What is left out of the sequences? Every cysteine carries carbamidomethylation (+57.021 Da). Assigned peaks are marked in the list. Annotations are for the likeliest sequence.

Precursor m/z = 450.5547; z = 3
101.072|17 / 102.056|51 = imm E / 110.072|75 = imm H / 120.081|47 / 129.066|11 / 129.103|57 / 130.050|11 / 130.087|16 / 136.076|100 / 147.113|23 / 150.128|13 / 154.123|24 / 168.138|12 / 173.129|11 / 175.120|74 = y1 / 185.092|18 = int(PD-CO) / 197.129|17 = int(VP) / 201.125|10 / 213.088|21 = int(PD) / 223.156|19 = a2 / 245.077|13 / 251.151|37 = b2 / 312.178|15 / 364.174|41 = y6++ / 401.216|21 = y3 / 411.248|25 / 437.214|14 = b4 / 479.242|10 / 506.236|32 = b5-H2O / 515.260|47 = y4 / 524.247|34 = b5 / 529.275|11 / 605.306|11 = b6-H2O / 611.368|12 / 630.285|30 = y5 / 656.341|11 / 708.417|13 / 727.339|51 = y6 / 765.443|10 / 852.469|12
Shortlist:
#1 HLGESVPDNPER | 0.99
Calculated monoisotopic mass: 1348.6371 Da | Precursor error: +3.8 ppm | Intensity explained: 55% | Taxon: Homo sapiens

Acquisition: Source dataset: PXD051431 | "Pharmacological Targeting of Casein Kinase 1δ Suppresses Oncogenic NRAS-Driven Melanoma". Organism(s): Homo sapiens. Experimental condition: strain: SK-MEL-103; material: cells; treatment: bait: FLAG-S-NRAS Q61R; extract: tandem affinity purification (anti-FLAG then S-protein). Proteolysis: trypsin. Measured on Q Exactive (HCD).